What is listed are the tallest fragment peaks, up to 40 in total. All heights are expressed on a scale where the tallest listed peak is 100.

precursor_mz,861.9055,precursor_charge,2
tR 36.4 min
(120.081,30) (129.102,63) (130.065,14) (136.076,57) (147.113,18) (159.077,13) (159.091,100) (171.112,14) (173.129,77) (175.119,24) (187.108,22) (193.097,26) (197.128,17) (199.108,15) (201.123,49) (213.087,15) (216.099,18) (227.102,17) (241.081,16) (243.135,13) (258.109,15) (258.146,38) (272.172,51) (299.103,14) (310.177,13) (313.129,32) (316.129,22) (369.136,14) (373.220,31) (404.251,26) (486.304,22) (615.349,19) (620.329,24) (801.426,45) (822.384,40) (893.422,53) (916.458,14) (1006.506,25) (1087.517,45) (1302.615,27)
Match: SIGYSQGNDWELTPR
Certainty: 99%
Elemental formula: C75H111N21O26
Theoretical neutral mass: 1721.8009 Da
Error: -2.6 ppm
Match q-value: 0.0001
Order not shown by the fragments: S1-I2, S5-Q6, G7-N8
Ions assigned:
159.091	W immonium
173.129	a2
136.076	Y immonium
272.172	y2
201.123	b2
1087.517	y9
801.426	y6
258.146	b3
373.220	y3
1302.615	y11
175.119	y1
486.304	y4
316.129	internal-WE
615.349	y5
216.099	internal-SQ
199.108	internal-TP
171.112	internal-IG
916.458	y7
243.135	internal-EL

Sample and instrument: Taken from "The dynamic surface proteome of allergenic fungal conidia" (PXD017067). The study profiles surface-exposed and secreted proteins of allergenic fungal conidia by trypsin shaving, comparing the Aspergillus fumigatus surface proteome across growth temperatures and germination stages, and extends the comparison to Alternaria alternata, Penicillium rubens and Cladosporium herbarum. Conditions of this sample: organism: Alternaria alternata; material: resting conidia. Protease: trypsin. Spectra were acquired on Q Exactive.